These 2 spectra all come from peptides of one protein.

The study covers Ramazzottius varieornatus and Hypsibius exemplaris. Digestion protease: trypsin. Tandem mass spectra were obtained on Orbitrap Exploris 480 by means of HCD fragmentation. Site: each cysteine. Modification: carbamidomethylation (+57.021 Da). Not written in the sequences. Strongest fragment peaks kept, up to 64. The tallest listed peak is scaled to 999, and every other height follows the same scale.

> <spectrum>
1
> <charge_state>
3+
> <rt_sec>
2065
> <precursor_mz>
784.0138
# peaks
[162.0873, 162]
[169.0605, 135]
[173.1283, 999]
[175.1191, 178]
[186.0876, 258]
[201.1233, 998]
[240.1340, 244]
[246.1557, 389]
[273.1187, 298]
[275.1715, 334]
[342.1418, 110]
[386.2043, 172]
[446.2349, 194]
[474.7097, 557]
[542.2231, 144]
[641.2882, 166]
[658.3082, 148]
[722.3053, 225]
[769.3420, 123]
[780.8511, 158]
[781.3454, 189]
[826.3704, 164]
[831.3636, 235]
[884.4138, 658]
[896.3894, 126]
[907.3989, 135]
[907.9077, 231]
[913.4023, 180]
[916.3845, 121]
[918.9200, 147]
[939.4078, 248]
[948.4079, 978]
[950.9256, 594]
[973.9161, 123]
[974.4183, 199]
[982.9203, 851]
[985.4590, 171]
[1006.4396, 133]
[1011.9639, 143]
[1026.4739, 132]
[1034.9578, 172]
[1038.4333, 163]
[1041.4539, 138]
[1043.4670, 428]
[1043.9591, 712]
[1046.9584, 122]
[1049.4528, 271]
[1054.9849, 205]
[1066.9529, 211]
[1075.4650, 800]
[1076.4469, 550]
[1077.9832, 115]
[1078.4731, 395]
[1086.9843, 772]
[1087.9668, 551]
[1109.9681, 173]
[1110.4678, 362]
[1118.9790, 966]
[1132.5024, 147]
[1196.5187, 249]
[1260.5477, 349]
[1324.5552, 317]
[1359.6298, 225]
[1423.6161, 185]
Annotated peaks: 175.1191 = y1 +R; 246.1557 = y2 +A; 446.2349 = y4 +AE; 722.3053 = y6 +M[+15.9949]E; 948.4079 = y8 +PE; 474.7097 = y8(2+); 1049.4528 = y9 +T; 1324.5552 = y11 +QM[+15.9949]; 1423.6161 = y12 +V; 780.8511 = y13(2+) +H; 831.3636 = y14(2+) +T; 939.4078 = y16(2+) +SE; 982.9203 = y17(2+) +S; 1046.9584 = y18(2+) +Q; 1075.4650 = y19(2+) +G; 1118.9790 = y20(2+) +S; 201.1233 = b2 +IS; 386.2043 = b4 +GQ; 1026.4739 = b10; 884.4138 = y8-CH4SO; 985.4590 = y9-CH4SO; 1260.5477 = y11-CH4SO; 1359.6298 = y12-CH4SO; 907.3989 = y16-CH4SO(2+); 950.9256 = y17-CH4SO(2+); 973.9161 = y17-H2O(2+); 974.4183 = y17-NH3(2+); 1038.4333 = y18-NH3(2+); 1043.4670 = y19-CH4SO(2+); 1066.9529 = y19-NH3(2+); 1086.9843 = y20-CH4SO(2+); 1109.9681 = y20-H2O(2+); 1110.4678 = y20-NH3(2+); 240.1340 = b3-H2O; 173.1283 = a2; 186.0876 = internal GQ; 273.1187 = internal SGQ; 907.9077 = y16-CH4SO(2+) iso1
Peptide matches: {"ISGQSSETHVQM[+15.9949]TPEM[+15.9949]EAEAR": "99%"}

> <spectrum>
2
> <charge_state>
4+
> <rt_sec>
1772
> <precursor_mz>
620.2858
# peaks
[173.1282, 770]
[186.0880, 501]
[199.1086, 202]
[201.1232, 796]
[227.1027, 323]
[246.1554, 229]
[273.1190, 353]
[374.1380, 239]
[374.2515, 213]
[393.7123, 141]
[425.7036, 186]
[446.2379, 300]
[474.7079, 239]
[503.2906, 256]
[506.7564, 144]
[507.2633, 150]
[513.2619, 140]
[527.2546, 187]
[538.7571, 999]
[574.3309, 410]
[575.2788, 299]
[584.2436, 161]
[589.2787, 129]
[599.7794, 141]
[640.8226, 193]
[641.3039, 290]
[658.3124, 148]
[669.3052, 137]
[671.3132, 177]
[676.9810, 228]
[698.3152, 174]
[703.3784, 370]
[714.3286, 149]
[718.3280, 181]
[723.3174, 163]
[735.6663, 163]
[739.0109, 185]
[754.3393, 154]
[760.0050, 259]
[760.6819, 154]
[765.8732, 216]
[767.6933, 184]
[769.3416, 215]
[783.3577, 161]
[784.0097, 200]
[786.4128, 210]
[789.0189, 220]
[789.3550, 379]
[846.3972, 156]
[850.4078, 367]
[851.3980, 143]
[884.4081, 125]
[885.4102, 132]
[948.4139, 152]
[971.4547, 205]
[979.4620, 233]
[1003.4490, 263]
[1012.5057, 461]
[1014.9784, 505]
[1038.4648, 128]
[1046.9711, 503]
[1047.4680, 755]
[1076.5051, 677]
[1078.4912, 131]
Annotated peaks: 374.2515 = y3 +ARK; 503.2906 = y4 +E; 574.3309 = y5 +A; 703.3784 = y6 +E; 850.4078 = y7 +M[+15.9949]; 425.7036 = y7(2+); 979.4620 = y8 +E; 1076.5051 = y9 +P; 538.7571 = y9(2+); 589.2787 = y10(2+) +T; 1003.4490 = y17(2+); 669.3052 = y17(3+); 1046.9711 = y18(2+) +S; 698.3152 = y18(3+); 760.0050 = y20(3+) +GQ; 789.0189 = y21(3+) +S; 201.1232 = b2 +IS; 786.4128 = y7-CH4SO; 393.7123 = y7-CH4SO(2+); 1012.5057 = y9-CH4SO; 506.7564 = y9-CH4SO(2+); 971.4547 = y17-CH4SO(2+); 1038.4648 = y18-NH3(2+); 173.1282 = a2; 186.0880 = internal GQ; 199.1086 = internal TP; 227.1027 = internal PE; 273.1190 = internal SGQ; 374.1380 = internal PEM[+15.9949]; 789.3550 = y21(3+) iso1; 1047.4680 = y18(2+) iso1
Peptide matches: {"ISGQSSETHVQM[+15.9949]TPEM[+15.9949]EAEARK": "99%"}

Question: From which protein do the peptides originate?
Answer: Cytosolic-abundant heat soluble protein 2 (CAHS2, J7MDG6, Ramazzottius varieornatus).

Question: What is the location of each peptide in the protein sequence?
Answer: ISGQSSETHVQMTPEMEAEAR (67-87), ISGQSSETHVQMTPEMEAEARK (67-88).

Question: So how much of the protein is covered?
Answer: 22 of 216 residues (10%).